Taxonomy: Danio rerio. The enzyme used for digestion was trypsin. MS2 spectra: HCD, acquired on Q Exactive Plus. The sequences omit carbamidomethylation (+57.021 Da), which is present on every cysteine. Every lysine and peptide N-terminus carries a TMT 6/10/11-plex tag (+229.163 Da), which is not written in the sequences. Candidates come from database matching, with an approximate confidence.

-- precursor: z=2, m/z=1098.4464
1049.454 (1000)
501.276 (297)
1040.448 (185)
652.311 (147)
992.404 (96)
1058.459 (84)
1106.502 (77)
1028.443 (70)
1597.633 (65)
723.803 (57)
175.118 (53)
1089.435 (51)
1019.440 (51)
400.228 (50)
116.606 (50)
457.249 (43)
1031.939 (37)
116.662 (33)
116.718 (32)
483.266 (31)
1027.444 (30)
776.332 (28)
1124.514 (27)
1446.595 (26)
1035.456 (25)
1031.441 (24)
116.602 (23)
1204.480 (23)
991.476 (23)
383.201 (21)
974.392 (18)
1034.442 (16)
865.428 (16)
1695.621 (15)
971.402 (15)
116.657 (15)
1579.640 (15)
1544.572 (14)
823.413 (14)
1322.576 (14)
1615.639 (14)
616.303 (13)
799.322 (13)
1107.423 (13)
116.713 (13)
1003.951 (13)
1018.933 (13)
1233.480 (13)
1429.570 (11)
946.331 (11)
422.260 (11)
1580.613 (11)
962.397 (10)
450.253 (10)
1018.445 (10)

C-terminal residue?
R, arginine.

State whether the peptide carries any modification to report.
Yes. Reportable: phosphorylation on S8.

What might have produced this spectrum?
GYSDGRGS[Phospho]DSECDTPQR (high)

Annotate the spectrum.
175.118 → y1
383.201 → y3-NH3
400.228 → y3
422.260 → a2
450.253 → b2
483.266 → y4-H2O
501.276 → y4
616.303 → y5
652.311 → b4
723.803 → y13-H3PO4++
776.332 → y6
799.322 → b13-H3PO4++
865.428 → b6
962.397 → b16-H3PO4++
974.392 → y8-H2O
991.476 → b8-H3PO4
992.404 → y8
1049.454 → parent-H3PO4++
1106.502 → b9-H3PO4
1107.423 → y9
1204.480 → b9
1233.480 → y11-H3PO4
1322.576 → b11-H3PO4
1446.595 → y13-H3PO4
1544.572 → y13
1597.633 → b13-H3PO4
1695.621 → b13

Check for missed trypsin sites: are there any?
After R6; 1 in total.

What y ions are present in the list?
y1, y3, y4, y5, y6, y8, y9 and y13.

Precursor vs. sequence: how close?
That is an error of -0.3 ppm, since the calculated m/z is 1098.4467.

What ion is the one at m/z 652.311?
m/z 652.311 is assigned as b4, that is, the first 4 residues (GYSD), charge 1+.